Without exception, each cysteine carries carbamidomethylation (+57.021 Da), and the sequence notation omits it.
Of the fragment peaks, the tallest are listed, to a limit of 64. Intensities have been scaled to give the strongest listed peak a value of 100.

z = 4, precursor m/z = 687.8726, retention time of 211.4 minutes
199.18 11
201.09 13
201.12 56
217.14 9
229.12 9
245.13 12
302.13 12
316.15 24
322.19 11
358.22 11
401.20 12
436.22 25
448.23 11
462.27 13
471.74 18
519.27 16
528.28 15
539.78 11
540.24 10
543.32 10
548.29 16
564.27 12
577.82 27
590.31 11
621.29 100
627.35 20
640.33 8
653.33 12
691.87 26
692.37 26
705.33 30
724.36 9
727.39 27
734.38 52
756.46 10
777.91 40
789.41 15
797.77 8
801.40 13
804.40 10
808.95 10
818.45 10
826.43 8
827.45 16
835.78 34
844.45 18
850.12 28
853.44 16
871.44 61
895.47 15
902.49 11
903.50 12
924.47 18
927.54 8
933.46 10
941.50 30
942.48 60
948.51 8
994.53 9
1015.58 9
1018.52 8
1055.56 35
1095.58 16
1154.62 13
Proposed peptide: TVDLSSHLAK(+43.01)VTAEVVLAHLGGGSTSR 99%
Theoretical neutral mass: 2747.4566 Da
From protein: Dolichyl-diphosphooligosaccharide--protein glycosyltransferase subunit 1 (RPN1, P04843)
Position in protein: 39-65
Taxon: Homo sapiens
Order not shown by the fragments: T1-V2, L4-L8, G22-R27
Peaks accounted for: y7+ at 621.29 | y9+ at 871.44 | y10+ at 942.48 | b2+ at 201.12 | y8+ at 734.38 | y16++ at 777.91 | y11+ at 1055.56 | y25+++ at 850.12 | y12++ at 577.82 | y15++ at 727.39 | y14++ M+1 at 692.37 | y14++ at 691.87 | y9++ at 436.22 | b3+ at 316.15 | y13++ at 627.35 | y10++ at 471.74 | b9+ at 924.47 | b8+ at 853.44 | y17++ at 827.45 | b10+ at 1095.58 | b10++ at 548.29 | y11++ at 528.28 | b15-NH3++ at 789.41 | y12+ at 1154.62 | int. AE at 201.09 | y6+ at 564.27 | int. TAE at 302.13 | int. VTAE at 401.20 | int. HLA at 322.19 | b10-NH3++ at 539.78 | y17-H2O++ at 818.45 | int. DL at 229.12 | y19++ at 948.51

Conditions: Source species: Homo sapiens. Recorded for this sample: strain: LoVo. The proteins were cleaved with trypsin. Ion dissociation was performed by HCD.